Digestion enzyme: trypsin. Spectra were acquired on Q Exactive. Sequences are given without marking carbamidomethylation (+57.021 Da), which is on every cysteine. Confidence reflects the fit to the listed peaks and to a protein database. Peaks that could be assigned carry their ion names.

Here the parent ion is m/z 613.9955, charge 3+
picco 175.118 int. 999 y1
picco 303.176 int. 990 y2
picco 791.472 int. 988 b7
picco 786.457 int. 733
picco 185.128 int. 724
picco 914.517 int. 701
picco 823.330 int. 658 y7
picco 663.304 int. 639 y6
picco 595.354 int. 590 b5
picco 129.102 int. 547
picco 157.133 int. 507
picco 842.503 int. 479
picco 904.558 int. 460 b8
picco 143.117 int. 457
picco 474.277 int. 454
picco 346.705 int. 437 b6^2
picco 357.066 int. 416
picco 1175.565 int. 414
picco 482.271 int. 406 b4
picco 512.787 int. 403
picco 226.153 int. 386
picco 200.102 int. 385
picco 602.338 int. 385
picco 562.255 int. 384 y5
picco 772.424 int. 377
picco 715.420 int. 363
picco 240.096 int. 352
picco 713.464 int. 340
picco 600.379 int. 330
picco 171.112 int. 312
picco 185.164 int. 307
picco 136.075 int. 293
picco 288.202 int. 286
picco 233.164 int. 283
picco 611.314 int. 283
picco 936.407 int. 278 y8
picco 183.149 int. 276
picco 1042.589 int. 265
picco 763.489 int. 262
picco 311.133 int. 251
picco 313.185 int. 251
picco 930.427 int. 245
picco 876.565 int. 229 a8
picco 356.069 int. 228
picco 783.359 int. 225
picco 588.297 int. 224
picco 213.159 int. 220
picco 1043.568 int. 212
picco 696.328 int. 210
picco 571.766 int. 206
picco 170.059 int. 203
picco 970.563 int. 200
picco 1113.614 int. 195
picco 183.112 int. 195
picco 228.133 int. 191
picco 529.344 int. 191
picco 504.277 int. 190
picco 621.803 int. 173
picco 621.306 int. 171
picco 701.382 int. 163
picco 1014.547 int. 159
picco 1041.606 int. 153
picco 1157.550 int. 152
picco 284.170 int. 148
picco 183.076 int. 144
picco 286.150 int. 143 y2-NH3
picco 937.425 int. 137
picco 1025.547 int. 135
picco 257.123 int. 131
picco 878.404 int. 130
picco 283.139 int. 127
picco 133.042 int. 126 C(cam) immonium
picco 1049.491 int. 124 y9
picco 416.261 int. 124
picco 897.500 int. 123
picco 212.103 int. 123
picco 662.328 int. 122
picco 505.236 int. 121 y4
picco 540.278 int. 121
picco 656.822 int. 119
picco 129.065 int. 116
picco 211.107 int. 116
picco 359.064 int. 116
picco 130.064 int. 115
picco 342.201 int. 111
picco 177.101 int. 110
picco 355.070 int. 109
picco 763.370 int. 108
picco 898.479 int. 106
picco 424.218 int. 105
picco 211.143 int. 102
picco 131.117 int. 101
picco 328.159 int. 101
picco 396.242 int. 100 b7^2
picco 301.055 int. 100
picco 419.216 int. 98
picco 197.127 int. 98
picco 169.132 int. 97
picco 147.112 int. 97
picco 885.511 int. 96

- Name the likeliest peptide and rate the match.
  LRPDLPVILCTGSDQR (confidence 0.99)

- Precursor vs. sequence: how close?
  Taking 613.9964 as the calculated m/z, the error equals -1.4 ppm.